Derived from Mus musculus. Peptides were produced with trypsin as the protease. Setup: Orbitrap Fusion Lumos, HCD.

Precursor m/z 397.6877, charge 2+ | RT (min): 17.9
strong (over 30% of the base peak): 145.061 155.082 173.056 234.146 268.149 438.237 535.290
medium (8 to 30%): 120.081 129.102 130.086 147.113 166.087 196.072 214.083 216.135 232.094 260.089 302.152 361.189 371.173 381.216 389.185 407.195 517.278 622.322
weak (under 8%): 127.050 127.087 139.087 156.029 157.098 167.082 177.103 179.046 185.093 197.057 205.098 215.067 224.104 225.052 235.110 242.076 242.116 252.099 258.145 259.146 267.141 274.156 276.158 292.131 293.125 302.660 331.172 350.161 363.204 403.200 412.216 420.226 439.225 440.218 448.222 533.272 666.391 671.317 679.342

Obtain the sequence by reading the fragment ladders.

The precursor m/z of 397.6877 at charge 2+ translates to a neutral mass of 793.361 Da.

Here is the y series, read from the C-terminus and starting from water plus a proton (19.018):
y1 147.113: +128.095 = K
y2 234.146: +87.033 = S
y3 381.216: +147.070 = F
y4 438.237: +57.021 = G
y5 535.290: +97.053 = P
y6 622.322: +87.032 = S
y7 679.342: +57.020 = G
End of the y ladder to MH+: 115.03 = D

Here is the b series, read from the N-terminus and starting from a proton (1.007):
b2 173.056: +172.049 = a gap (could be D + G, in either order)
b3 260.089: +87.033 = S

Match = DGSPGFSK, mass (calc.) = 793.361 Da.

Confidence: 0.99
What each peak is: F immonium (120.08), int(PG-CO) (127.09), y1-H2O (129.10), y1-NH3 (130.09), a2 (145.06), y1 (147.11), int(PG) (155.08), int(SP-CO) (157.10), int(SP-H2O) (167.08), b2 (173.06), int(GF-CO) (177.10), int(SP) (185.09), int(GF) (205.10), y2-H2O (216.14), int(GSP-H2O) (224.10), a3 (232.09), y2 (234.15), int(FS) (235.11), b3-H2O (242.08), int(GSP) (242.12), y5-H2O++ (259.15), b3 (260.09), y5++ (268.15), int(GFS) (292.13), int(PGF) (302.15), y6-H2O++ (302.66), y7-H2O++ (331.17), y3-H2O (363.20), y3 (381.22), int(SPGF) (389.19), y4-H2O (420.23), y4 (438.24), y5-H2O (517.28), y5 (535.29), y6 (622.32), y7 (679.34)